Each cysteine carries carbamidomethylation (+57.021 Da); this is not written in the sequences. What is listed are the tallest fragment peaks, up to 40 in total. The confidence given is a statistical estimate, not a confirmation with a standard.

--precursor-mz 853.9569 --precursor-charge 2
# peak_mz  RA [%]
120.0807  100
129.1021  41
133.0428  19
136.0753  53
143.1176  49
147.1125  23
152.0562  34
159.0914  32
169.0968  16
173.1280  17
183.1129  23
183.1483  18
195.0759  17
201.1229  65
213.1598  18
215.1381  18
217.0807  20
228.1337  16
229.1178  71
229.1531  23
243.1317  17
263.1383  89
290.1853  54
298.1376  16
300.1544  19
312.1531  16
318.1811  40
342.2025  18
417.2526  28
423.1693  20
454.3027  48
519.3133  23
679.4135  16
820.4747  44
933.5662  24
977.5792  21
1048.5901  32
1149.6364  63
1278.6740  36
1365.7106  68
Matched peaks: 147.1125 (y1), 519.3133 (y5), 820.4747 (y8), 933.5662 (y9), 1048.5901 (y10), 1149.6364 (y11), 1278.6740 (y12), 1365.7106 (y13), 229.1178 (b2), 342.2025 (b3), 129.1021 (y1-H2O), 201.1229 (a2)
Hits:
1) LDISETDLSTLTASIK (confidence 0.99)
Mods: none
Precursor error: +0.4 ppm
Share of listed intensity explained: 37%
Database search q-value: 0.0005
Species: Mus musculus
Measured neutral mass: 1705.899 Da
Order not fixed by the main ion series: L1-D2, S9-L11, T12-I15

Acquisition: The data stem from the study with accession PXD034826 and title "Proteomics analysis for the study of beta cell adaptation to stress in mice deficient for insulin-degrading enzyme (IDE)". Species: Mus musculus. Conditions of this sample: strain: NOD; material: pancreatic islets. Cleavage enzyme: trypsin. The spectra were recorded on timsTOF. Where isotope peaks gave a fragment's charge, it was converted to its singly charged m/z.